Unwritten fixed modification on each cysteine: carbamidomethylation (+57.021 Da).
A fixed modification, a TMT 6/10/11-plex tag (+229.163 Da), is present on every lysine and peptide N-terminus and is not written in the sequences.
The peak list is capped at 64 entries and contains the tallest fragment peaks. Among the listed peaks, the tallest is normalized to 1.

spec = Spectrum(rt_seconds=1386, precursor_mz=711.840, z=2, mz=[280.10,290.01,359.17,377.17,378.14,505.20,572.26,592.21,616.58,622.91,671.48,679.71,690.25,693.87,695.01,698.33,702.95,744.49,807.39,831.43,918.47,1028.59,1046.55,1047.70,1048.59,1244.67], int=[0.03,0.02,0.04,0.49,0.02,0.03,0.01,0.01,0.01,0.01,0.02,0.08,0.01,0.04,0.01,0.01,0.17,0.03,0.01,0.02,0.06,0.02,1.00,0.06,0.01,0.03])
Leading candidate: VASEQSSQPTC
Confidence in the match: 99%
Mods: only the fixed ones | Share of listed intensity explained: 85% | Bond coverage: 6 of 10 | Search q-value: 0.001 | Residues the ladder does not order: V1-Q5
Matched peaks: y(2) (280.10) | y(3)-H2O (359.17) | y(3) (377.17) | y(3) isotope (378.14) | y(4) (505.20) | prec-H2O++ (702.95) | b(5) (744.49) | b(6) (831.43) | b(8) (1046.55) | b(8) isotope (1047.70) | b(10) (1244.67)

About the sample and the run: The specimen is from Homo sapiens. Sample conditions: fraction: 5. The digestion used trypsin. Spectra were recorded on Orbitrap Fusion Lumos using CID fragmentation. Fragment tolerance: 0.5 m/z.